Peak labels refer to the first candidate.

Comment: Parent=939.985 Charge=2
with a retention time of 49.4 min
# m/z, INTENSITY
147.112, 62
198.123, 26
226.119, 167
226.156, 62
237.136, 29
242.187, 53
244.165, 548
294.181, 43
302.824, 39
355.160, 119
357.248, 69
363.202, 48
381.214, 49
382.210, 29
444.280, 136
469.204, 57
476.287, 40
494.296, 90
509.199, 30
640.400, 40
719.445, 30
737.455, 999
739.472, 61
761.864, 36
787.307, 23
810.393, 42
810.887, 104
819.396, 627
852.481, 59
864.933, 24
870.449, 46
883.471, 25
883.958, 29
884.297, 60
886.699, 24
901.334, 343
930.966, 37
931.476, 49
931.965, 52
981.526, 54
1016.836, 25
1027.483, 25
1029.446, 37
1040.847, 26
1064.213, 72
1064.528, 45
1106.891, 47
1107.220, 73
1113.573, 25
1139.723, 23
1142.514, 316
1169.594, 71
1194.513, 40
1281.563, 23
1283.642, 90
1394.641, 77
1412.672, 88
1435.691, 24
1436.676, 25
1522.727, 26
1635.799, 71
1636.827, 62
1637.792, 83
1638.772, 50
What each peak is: y1 +K at 147.112, y2 +P at 244.165, y3 +L at 357.248, y4 +S at 444.280, y6 +PV at 640.400, y7 +P at 737.455, y8 +D at 852.481, y9 +E at 981.526, y11 +GM at 1169.594, y12 +N at 1283.642, y13 +E at 1412.672, y15 +PQ at 1637.792, y15(2+) at 819.396, b2 +LK at 242.187, b9 at 1027.483, b10 +D at 1142.514, b13 +PPV at 1435.691, b14 +S at 1522.727, b14(2+) at 761.864, b15 +L at 1635.799, y2-H2O at 226.156, y7-H2O at 719.445, y15-H2O(2+) at 810.393, y15-NH3(2+) at 810.887, p-NH3(2+) at 931.476, int. PQ-CO at 198.123, int. PQ at 226.119, int. PPV at 294.181, int. PQE at 355.160, int. PPVS at 381.214, int. PQEN at 469.204, int. PPVSL at 494.296
Assignment: LKPQENGMEDPPVSLPK
Assignment confidence: 99%
Mods: none; Formula: C82H135N21O27S; Calculated monoisotopic mass: 1877.9557 Da; Intensity explained: 73%; Species: Mus musculus; Residues the ladder does not order: L1-K2, P3-Q4, G7-M8, P12-V13

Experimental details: Source organism: Mus musculus. Sample conditions: strain: NRAS-mutated mouse melanoma cells; material: cultured melanoma cells; medium: HAM F-12 with 10% fetal bovine serum; extract: anti-ARAF immunoprecipitation, on-bead tryptic digest. The peptides come from proteins digested with trypsin. Peptides were fragmented with HCD and the spectra were recorded on Q Exactive HF-X.